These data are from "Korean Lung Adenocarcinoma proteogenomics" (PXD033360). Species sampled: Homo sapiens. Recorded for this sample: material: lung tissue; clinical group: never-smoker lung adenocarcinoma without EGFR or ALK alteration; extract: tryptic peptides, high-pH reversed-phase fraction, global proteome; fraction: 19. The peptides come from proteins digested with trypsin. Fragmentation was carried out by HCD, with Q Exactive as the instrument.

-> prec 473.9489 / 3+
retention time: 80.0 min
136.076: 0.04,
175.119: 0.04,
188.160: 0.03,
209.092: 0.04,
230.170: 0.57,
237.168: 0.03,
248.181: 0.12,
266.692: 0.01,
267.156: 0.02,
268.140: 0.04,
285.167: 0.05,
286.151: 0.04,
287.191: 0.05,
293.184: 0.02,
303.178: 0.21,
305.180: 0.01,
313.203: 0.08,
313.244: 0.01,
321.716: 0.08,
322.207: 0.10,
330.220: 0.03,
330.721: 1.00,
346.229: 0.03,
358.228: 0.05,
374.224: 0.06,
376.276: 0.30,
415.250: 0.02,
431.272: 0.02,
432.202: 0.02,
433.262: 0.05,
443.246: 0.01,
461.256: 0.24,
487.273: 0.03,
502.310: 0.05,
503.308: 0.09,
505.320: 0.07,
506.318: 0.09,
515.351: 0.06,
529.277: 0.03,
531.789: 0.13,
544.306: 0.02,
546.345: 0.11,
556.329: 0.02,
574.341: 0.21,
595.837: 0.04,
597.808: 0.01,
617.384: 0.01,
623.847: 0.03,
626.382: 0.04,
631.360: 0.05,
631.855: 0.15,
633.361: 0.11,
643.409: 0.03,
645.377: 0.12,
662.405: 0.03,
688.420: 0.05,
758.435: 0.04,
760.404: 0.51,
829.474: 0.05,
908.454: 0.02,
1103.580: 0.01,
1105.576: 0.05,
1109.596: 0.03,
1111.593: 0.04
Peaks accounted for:
  376.276 y(1)
  266.692 y(2)++
  330.721 y(3)++
  287.191 b(1)
  374.224 b(2)
  461.256 b(3)
  574.341 b(4)
  645.377 b(5)
  760.404 b(6)
  515.351 y(2)-NH3
  643.409 y(3)-NH3
  322.207 y(3)-NH3++
  758.435 y(4)-NH3
  829.474 y(5)-NH3
  443.246 b(3)-H2O
  556.329 b(4)-H2O
  346.229 a(2)
  433.262 a(3)
  546.345 a(4)
  617.384 a(5)
  285.167 QR internal
  230.170 whole tag
Peptide candidates: {"(tmt)-GSSLADQRK(tmt)": "99%"}
Molecular formula: C54[13C]8H108N16[15N]2O19
Theoretical neutral mass: 1418.8247 Da
Precursor error: +0.1 ppm
Explained intensity: 63%
From protein: Target of Myb1 membrane trafficking protein (TOM1, O60784)